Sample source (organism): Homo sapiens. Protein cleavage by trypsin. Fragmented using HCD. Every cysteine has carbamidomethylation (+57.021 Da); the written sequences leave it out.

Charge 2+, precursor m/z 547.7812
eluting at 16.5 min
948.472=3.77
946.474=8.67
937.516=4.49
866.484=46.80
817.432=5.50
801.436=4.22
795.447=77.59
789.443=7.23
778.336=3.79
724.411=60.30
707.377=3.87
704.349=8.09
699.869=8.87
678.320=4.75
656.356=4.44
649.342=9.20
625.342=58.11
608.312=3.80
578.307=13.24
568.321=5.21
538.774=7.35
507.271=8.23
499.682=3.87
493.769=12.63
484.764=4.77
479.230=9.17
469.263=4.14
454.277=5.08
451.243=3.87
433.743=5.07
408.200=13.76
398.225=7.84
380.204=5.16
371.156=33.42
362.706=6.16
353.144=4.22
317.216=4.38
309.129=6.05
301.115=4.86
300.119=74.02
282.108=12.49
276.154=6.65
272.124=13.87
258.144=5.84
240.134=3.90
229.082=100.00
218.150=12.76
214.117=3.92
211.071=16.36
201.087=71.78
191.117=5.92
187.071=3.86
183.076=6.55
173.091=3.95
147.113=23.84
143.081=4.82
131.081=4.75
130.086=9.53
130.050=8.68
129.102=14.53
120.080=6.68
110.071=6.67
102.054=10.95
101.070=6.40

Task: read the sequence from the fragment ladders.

The 2+ precursor ion, m/z 547.7812, has neutral mass 1093.548 Da.

From a start of water plus a proton (19.018), the y ions read from the C-terminal end:
y1 147.113: +128.095 = K
y2 218.150: +71.037 = A
y3 317.216: +99.066 = V
y4 454.277: +137.061 = H
y5 568.321: +114.044 = N
y6 625.342: +57.021 = G
y7 724.411: +99.069 = V
y8 795.447: +71.036 = A
y9 866.484: +71.037 = A
y10 937.516: +71.032 = A
MH+ - last y ion: 157.04 = D with the terminal +42.01

The b ions, taken from the N-terminus, build up from a proton (1.007):
b2 229.082: +228.075 = a gap consistent with M + P, or N + N
b3 300.119: +71.037 = A
b4 371.156: +71.037 = A

The match is (+42.01)-DAAAVGNHVAK (calculated mass 1093.552 Da).

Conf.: 99%
Ions assigned:
110.071 → imm. H
129.102 → y1-H2O
130.050 → a1
130.086 → y1-NH3
143.081 → int(AA)
147.113 → y1
201.087 → a2
211.071 → b2-H2O
214.117 → int(AAA)
218.150 → y2
229.082 → b2
272.124 → a3
282.108 → b3-H2O
300.119 → b3
309.129 → int(GNH)
317.216 → y3
353.144 → b4-H2O
362.706 → y7++
371.156 → b4
398.225 → y8++
408.200 → int(VGNH)
433.743 → y9++
454.277 → y4
469.263 → y10++
538.774 → parent-H2O++
568.321 → y5
608.312 → y6-NH3
625.342 → y6
707.377 → y7-NH3
724.411 → y7
795.447 → y8
866.484 → y9
937.516 → y10